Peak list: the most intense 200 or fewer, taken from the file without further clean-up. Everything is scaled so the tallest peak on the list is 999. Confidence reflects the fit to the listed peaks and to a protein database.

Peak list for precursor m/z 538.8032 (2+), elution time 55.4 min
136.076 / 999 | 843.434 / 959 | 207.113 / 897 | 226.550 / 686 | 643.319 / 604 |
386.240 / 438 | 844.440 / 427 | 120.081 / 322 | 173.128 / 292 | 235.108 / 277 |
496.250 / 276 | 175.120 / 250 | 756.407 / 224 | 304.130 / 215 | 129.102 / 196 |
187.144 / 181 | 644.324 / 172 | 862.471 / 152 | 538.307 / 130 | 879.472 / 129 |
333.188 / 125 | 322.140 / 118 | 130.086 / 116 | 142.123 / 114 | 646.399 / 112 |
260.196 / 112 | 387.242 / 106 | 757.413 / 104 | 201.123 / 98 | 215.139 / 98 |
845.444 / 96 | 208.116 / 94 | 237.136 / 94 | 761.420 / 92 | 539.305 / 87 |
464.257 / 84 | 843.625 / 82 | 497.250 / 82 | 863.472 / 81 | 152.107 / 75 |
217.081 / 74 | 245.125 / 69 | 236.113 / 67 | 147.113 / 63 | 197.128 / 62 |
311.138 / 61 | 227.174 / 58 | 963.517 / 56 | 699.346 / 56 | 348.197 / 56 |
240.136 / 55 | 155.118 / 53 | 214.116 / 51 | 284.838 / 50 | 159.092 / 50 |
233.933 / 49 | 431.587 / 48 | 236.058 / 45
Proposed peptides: {"LTTDFLPAAK": 0.99}
Monoisotopic mass: 1075.5914 Da | Matched intensity: 20% | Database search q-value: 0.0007 | From protein: Helicase C-terminal domain-containing protein (FOMPIDRAFT_1142996, S8EI76) | Protein positions: 1114-1123 | Measured neutral mass: 1075.592 Da
Peaks accounted for:
- immonium F, 120.081
- y1-18, 129.102
- y1-17, 130.086
- y1, 147.113
- a2, 187.144
- b2-18, 197.128
- y2-17, 201.123
- b2, 215.139
- y4, 386.240
- y4 iso1, 387.242
- y6, 646.399
- y7, 761.420
- y8, 862.471
- y8 iso1, 863.472
- y9, 963.517
Apparently also in the isolation window: AYSLFYASR/2 at m/z 539.27, with y1 175.120, b2 235.108, b3 322.140, y3 333.188, y4 496.250, y5 643.319, y6 756.407, y7 843.434

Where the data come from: Material from Fomitopsis pinicola was analysed. Proteins were digested with trypsin. Spectrometer: Orbitrap Exploris 480.